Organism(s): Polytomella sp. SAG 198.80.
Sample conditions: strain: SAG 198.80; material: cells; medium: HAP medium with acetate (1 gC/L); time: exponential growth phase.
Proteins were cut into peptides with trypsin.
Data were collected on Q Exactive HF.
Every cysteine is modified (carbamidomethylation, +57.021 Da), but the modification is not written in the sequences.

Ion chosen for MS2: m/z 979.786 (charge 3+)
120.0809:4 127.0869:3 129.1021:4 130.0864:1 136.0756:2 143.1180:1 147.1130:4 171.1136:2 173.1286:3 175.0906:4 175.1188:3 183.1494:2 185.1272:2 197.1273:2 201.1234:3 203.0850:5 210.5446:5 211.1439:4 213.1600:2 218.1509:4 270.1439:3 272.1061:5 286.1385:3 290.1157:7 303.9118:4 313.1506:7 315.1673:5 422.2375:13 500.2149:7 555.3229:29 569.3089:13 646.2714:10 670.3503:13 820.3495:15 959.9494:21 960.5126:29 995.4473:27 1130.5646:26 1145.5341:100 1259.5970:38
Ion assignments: 147.11 (y1) | 218.15 (y2) | 422.24 (y4) | 569.31 (y5) | 670.35 (y6) | 1130.56 (y9) | 1259.60 (y10) | 1145.53 (y20²⁺) | 203.09 (b2) | 290.12 (b3) | 129.10 (y1-H2O) | 130.09 (y1-NH3) | 201.12 (y2-NH3) | 272.11 (b3-H2O) | 500.21 (b5-NH3) | 175.09 (a2) | 185.13 (internal LA) | 315.17 (internal SLN) | 120.08 (imm F)
Likeliest peptide: AMSLNMGMLASNEEAKEW(+31.99)IETFGFAK 0.35